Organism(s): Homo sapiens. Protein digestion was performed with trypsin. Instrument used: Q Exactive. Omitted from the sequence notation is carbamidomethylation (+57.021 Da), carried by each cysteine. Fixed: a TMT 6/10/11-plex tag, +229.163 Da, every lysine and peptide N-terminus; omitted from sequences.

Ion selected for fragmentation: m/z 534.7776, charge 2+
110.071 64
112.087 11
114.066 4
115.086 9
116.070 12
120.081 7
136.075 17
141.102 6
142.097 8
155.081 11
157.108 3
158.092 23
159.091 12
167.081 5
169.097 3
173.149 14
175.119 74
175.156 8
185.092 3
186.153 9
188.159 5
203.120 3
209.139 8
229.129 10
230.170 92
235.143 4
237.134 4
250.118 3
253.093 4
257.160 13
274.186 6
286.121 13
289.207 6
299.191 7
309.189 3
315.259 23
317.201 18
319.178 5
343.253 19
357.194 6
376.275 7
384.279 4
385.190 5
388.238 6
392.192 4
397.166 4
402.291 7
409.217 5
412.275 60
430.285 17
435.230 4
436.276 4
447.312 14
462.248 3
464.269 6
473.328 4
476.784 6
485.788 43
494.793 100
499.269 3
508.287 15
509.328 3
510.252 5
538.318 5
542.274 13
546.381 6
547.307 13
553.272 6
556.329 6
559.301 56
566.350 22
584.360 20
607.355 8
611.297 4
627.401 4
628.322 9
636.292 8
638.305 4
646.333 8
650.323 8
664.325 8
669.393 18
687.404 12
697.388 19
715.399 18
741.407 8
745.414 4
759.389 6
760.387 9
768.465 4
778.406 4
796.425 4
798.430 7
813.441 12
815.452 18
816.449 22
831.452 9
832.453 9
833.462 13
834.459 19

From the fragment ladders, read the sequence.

The precursor's neutral mass is 1067.541 Da, given m/z 534.7776 and charge 2+.

y ions: C-terminus first, starting mass water plus a proton (19.018):
y1 175.119: +156.101 = R
y2 274.186: +99.067 = V
y4 462.248: +188.062 = a gap that fits G + M, or S + T (order open)
y5 559.301: +97.053 = P
Step from the last y ion to MH+: 509.25 = an unread stretch

We read the b series from the N-terminus, starting from a proton (1.007):
b1 343.253: +342.246 = L/I with the terminal +229.16
b2 510.252: +166.999 = S(+79.97)
b4 664.325: +154.073 = a gap that fits G + P (order open)
Between the last b ion and the whole peptide (MH+ - H2O): 386.21 = an unread stretch

Between the cleavages of b 664.325 and y 462.248, by the precursor mass: 57.02 = G
Between the cleavages of b 664.325 and y 274.186, by the precursor mass: 131.04 = M

The match is the peptide LS(+79.97)PGMVR. Its calculated mass is 1067.540 Da. The masses do not tell L from I, so that choice is not read from the ladders.

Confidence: 99%
Fragment assignments: y1 = 175.119, y2 = 274.186, y4 = 462.248, y5 = 559.301, b1 = 343.253, b2 = 510.252, b4 = 664.325, y1-H2O = 157.108, y1-NH3 = 158.092, y2-NH3 = 257.160, y5-NH3 = 542.274, y6-H3PO4 = 628.322, b2-H3PO4 = 412.275, b3-H3PO4 = 509.328, b4-H3PO4 = 566.350, b5-H3PO4 = 697.388, a1 = 315.259, p-H3PO4++ = 485.788, internal PGM = 286.121, internal PGMV = 385.190, imm(R-NH3) = 112.087, cleaved tag = 230.170